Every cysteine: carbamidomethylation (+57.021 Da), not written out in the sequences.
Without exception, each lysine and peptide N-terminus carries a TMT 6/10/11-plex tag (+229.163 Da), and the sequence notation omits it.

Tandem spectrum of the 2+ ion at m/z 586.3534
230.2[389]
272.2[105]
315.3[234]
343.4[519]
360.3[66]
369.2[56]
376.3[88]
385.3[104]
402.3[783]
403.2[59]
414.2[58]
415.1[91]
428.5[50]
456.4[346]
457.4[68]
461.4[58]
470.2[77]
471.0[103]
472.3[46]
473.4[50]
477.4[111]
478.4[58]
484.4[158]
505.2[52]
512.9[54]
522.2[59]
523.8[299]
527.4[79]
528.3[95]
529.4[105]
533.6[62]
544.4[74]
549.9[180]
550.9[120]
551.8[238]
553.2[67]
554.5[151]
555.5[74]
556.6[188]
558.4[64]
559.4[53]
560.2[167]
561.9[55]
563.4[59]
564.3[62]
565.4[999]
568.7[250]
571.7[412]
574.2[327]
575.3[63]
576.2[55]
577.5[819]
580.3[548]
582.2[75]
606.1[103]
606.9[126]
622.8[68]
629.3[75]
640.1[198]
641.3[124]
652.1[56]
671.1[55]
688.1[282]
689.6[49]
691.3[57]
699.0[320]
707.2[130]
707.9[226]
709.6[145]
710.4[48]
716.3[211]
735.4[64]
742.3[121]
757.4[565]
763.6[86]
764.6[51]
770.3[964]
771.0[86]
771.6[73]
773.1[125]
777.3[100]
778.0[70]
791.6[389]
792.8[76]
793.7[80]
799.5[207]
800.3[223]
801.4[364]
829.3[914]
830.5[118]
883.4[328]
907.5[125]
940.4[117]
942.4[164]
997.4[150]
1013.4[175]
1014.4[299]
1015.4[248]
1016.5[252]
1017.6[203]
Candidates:
1. ILQGELGGR | confident
Mods: only the fixed ones
Precursor error: -0.1 ppm
Bonds covered: 6 of 8
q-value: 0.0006
Organism: Mus musculus
Observed mass: 1170.692 Da
Order not shown by the fragments: Q3-E5
Annotated peaks:
- 402.3: y4
- 716.3: y7
- 829.3: y8
- 343.4: b1
- 456.4: b2
- 770.3: b5
- 883.4: b6
- 940.4: b7
- 997.4: b8
- 272.2: y3-17
- 315.3: a1
- 577.5: precursor-18^2+
- 403.2: y4 iso1
- 457.4: b2 iso1
- 830.5: y8 iso1

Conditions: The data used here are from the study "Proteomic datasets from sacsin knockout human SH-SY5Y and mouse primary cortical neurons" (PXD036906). Sample origin: Mus musculus. Proteins were digested with trypsin. Ions fragmented via CID. Expect fragment mass errors of up to 0.5 m/z.